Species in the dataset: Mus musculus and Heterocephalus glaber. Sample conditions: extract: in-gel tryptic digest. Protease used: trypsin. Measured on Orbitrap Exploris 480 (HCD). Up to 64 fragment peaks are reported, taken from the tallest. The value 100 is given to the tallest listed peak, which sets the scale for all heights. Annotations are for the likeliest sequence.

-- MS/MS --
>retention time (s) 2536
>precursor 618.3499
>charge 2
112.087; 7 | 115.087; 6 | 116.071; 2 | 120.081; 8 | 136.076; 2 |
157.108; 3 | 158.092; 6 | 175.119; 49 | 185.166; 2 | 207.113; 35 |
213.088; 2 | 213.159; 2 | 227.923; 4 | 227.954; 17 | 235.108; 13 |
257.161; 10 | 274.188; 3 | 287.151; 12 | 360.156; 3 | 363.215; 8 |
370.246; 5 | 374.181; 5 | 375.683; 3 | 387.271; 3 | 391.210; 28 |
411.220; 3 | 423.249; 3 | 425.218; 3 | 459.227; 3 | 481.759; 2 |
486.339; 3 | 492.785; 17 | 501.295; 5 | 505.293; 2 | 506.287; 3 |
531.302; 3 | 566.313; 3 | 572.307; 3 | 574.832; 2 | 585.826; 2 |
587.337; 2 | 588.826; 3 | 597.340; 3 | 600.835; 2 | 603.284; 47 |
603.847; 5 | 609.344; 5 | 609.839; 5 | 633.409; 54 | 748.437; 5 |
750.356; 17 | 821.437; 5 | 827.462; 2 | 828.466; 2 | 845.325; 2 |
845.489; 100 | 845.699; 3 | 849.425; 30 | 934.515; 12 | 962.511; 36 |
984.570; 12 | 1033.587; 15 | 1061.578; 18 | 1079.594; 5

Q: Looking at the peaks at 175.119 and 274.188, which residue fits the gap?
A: The observed gap, 99.069, agrees with the residue mass of valine (V), 99.068.

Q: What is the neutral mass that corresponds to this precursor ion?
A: Computed: 1234.685 Da. Method: (m/z − 1.00728) × 2.

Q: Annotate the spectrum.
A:
m/z 175.119: y1
m/z 274.188: y2
m/z 387.271: y3
m/z 486.339: y4
m/z 633.409: y5
m/z 748.437: y6
m/z 845.489: y7
m/z 423.249: y7 2+
m/z 501.295: y8 2+
m/z 574.832: y9 2+
m/z 235.108: b2
m/z 391.210: b3
m/z 603.284: b5
m/z 750.356: b6
m/z 375.683: b6 2+
m/z 849.425: b7
m/z 425.218: b7 2+
m/z 962.511: b8
m/z 481.759: b8 2+
m/z 1061.578: b9
m/z 157.108: y1-H2O
m/z 158.092: y1-NH3
m/z 257.161: y2-NH3
m/z 370.246: y3-NH3
m/z 828.466: y7-NH3
m/z 984.570: y8-NH3
m/z 492.785: y8-NH3 2+
m/z 374.181: b3-NH3
m/z 207.113: a2
m/z 363.215: a3
m/z 934.515: a8
m/z 1033.587: a9
m/z 609.344: precursor-H2O 2+
m/z 609.839: precursor-NH3 2+
m/z 185.166: internal VL-CO
m/z 213.088: internal PD
m/z 213.159: internal VL
m/z 360.156: internal PDF
m/z 459.227: internal PDFV
m/z 572.307: internal PDFVL
m/z 112.087: imm(R-NH3)
m/z 120.081: imm(F)

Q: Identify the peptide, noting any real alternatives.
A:
1. SFRPDFVLVR (99%)

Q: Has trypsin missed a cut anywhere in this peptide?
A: None present.

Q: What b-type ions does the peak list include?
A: b2, b3, b5, b6, b7, b8 and b9.

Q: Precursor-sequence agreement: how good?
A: Taking 618.3484 as the calculated m/z, the error equals +2.4 ppm.